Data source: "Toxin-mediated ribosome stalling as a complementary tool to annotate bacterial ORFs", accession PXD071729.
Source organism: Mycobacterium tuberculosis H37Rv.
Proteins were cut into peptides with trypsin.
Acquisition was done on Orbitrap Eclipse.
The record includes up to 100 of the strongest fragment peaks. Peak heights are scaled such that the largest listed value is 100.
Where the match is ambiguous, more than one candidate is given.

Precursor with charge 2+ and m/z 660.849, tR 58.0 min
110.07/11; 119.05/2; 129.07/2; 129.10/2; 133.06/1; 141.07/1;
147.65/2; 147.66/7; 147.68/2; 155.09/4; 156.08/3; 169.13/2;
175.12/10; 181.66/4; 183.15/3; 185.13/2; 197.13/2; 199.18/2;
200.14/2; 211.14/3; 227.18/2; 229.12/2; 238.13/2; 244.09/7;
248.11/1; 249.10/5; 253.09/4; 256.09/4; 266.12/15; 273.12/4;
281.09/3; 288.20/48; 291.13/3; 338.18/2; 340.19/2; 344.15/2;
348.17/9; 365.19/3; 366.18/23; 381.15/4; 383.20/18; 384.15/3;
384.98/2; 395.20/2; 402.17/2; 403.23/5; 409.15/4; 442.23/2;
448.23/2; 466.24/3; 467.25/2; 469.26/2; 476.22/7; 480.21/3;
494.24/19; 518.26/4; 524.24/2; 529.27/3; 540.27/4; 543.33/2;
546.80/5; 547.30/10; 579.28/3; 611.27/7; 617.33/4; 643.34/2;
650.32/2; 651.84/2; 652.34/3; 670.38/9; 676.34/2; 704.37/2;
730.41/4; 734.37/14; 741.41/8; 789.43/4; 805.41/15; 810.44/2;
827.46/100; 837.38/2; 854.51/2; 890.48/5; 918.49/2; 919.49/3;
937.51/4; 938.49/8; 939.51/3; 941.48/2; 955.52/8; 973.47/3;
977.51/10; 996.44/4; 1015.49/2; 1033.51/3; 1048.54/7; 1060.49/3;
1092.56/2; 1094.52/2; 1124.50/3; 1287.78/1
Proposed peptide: LDHQPIVDDIR - almost certain
Modified residues: none
Formula: C57H93N17O19
Calculated monoisotopic mass: 1319.6834 Da
Protein: Long-chain-fatty-acid--AMP ligase FadD32 (fadD32, O53580)
Position in protein: 569-579
Protein's organism: Mycobacterium tuberculosis
Neutral mass: 1319.683 Da
Order not shown by the fragments: L1-D2
Annotation:
175.12	y1
288.20	y2
403.23	y3
518.26	y4
617.33	y5
730.41	y6
827.46	y7
955.52	y8
546.80	y9²⁺
229.12	b2
366.18	b3
494.24	b4
704.37	b6
1033.51	b9
810.44	y7-NH3
937.51	y8-H2O
938.49	y8-NH3
469.26	y8-H2O²⁺
348.17	b3-H2O
476.22	b4-H2O
1015.49	b9-H2O
338.18	a3
466.24	a4
652.34	parent-NH3²⁺
183.15	internal-PI-CO
211.14	internal-PI
238.13	internal-HQ-CO
253.09	internal-DH
266.12	internal-HQ
381.15	internal-DHQ
540.27	internal-PIVDD
110.07	imm H
Another precursor seems to contribute: SGQASTIEPFQR (2+, m/z 660.83): b3 273.12, y4 547.30, y5 676.34, y6 789.43, y7 890.48, y8 977.51, y9 1048.54